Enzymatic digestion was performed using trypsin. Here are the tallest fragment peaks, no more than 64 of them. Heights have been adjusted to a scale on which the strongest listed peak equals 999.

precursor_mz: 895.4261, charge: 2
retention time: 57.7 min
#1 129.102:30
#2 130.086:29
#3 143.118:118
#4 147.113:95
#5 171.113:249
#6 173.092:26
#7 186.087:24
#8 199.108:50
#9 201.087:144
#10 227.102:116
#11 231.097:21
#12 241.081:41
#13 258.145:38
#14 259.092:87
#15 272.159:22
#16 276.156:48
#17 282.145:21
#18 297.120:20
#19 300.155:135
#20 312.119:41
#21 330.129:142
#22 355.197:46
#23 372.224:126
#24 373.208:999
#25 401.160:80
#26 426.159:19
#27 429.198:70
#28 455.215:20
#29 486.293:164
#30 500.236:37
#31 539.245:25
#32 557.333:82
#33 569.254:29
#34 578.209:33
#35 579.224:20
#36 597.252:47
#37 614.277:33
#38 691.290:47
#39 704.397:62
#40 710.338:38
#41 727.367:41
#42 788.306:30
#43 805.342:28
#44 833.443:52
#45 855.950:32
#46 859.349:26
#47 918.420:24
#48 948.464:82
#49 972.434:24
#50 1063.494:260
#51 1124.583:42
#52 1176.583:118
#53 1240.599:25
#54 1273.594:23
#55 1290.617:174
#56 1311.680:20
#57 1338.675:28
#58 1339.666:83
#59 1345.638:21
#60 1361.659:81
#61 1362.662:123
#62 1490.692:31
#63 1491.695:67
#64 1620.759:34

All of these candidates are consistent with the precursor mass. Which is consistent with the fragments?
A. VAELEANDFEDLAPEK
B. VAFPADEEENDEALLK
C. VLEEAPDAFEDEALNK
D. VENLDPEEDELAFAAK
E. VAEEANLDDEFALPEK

Choice E (VAEEANLDDEFALPEK). Ion matches (b and y): 10 for A, 2 for B, 1 for C, 1 for D and 19 for E.

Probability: 99%
Fragment annotation: 129.102 (y1-H2O); 130.086 (y1-NH3); 143.118 (a2); 147.113 (y1); 171.113 (b2); 173.092 (int AE-CO); 186.087 (int AN); 199.108 (int PE-CO); 201.087 (int AE); 227.102 (int PE); 231.097 (int EE-CO); 241.081 (int EE-H2O); 258.145 (y2-H2O); 259.092 (int EE); 272.159 (a3); 276.156 (y2); 282.145 (b3-H2O); 300.155 (b3); 312.119 (int AEE-H2O); 330.129 (int AEE); 355.197 (y3-H2O); 373.208 (y3); 429.198 (b4); 486.293 (y4); 500.236 (b5); 557.333 (y5); 597.252 (b6-NH3); 614.277 (b6); 704.397 (y6); 710.338 (b7-NH3); 727.367 (b7); 833.443 (y7); 948.464 (y8); 1063.494 (y9); 1176.583 (y10); 1273.594 (y11-NH3); 1290.617 (y11); 1361.659 (y12); 1362.662 (y12 M+1); 1490.692 (y13)